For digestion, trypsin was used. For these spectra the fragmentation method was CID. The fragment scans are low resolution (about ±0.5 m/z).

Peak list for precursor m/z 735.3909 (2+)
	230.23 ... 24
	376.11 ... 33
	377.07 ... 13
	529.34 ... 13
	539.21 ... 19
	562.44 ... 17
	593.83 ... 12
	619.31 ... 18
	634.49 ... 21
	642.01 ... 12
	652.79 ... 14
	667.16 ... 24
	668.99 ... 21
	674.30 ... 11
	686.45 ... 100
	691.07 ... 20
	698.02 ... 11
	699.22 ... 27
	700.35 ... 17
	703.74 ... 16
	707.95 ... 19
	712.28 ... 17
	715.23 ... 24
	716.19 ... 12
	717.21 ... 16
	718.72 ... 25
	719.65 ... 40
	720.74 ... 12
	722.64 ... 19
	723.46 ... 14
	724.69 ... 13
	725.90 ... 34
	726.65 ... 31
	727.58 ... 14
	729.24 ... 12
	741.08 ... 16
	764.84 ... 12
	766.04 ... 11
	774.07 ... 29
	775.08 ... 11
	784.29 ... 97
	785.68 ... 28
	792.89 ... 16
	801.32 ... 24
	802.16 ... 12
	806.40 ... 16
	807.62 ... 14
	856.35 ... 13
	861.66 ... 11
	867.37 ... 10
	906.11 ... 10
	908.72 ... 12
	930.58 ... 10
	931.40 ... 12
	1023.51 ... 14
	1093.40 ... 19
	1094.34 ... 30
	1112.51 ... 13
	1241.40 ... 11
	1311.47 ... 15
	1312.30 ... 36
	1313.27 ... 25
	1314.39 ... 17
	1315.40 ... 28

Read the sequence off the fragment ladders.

Given a precursor m/z of 735.3909 and a charge of 2+, the neutral mass equals 1468.767 Da.

y series, C-terminal residue first, counted from water plus a proton (19.018):
y1 376.11: +357.09 = K(+229.16)
y2 539.21: +163.10 = Y
y3 686.45: +147.24 = F
y4 801.32: +114.87 = D
y6 1093.40: +292.08 = a mass that would fit E + Y
What remains between the final y ion and the whole peptide (MH+)? 376.37 = F with the terminal +229.16

b fragments, read from the N-terminus, starting with one proton (1.007):
b1 377.07: +376.06 = F with the terminal +229.16
b 784.29: +407.22 = a gap (residues unknown)
b 931.40: +147.11 = F
b 1094.34: +162.94 = Y
Last b ion to whole peptide (MH+, less water): 357.42 = K(+229.16)

From these steps alone: (tmt)-F[gap 292.08]DFYK(tmt).

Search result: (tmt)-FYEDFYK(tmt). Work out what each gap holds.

YE weighs 292.106, for the gap of 292.08.
Calculated mass 1468.764 Da; observed 1468.767 Da.

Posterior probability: 99%
Identified fragments: 376.11 [y1] | 539.21 [y2] | 686.45 [y3] | 801.32 [y4] | 1093.40 [y6] | 377.07 [b1] | 784.29 [b4] | 931.40 [b5] | 1094.34 [b6] | 725.90 [prec-18(2+)] | 802.16 [y4 iso1]